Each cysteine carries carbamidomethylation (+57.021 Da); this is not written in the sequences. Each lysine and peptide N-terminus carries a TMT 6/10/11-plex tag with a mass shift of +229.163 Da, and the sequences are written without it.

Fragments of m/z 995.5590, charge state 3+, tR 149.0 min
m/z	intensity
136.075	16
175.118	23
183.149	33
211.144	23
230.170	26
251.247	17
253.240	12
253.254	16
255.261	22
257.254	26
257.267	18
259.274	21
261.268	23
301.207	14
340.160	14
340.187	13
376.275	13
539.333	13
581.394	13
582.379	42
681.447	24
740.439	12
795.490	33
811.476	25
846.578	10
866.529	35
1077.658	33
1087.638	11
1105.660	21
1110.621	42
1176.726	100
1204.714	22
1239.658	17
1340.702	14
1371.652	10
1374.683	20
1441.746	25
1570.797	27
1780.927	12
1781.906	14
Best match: RVLYIGSSVPLETTEGLEAVQQPLR
Confidence: good
Chemical formula: C130[13C]4H223N34[15N]O41
Explained intensity: 50%
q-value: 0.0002
Source protein: PID domain-containing protein (MGAL_10B082430, A0A8B6CF89)
Location: 16-40
Taxon: Mytilus galloprovincialis
Precursor neutral mass: 2983.655 Da
Residues whose order the peaks leave open: R1-S8, P10-L11, G16-E18, V20-L24
Labelled peaks:
136.075	16	imm(Y)
175.118	23	y1
183.149	33	none
211.144	23	none
230.170	26	tag ion
251.247	17	none
253.240	12	none
253.254	16	none
255.261	22	none
257.254	26	none
257.267	18	none
259.274	21	none
261.268	23	none
301.207	14	none
340.160	14	none
340.187	13	internal PLE
376.275	13	none
539.333	13	none
581.394	13	b3-NH3
582.379	42	none
681.447	24	none
740.439	12	y6
795.490	33	none
811.476	25	y7
846.578	10	none
866.529	35	none
1077.658	33	a8
1087.638	11	b8-H2O
1105.660	21	b8
1110.621	42	y10
1176.726	100	a9
1204.714	22	b9
1239.658	17	y11
1340.702	14	y12
1371.652	10	none
1374.683	20	none
1441.746	25	y13
1570.797	27	y14
1780.927	12	y16
1781.906	14	none

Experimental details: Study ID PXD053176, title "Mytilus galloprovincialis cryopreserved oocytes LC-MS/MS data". The analysed material came from Mytilus galloprovincialis. Experimental condition: material: oocytes; multiplexed conditions: seawater control, DMSO 1.5 M, ethylene glycol 1.5 M, each cryoprotectant with flash freezing or monitored slow freezing; fraction: 5. Protease used: trypsin. The instrument in this experiment was LTQ Orbitrap Elite.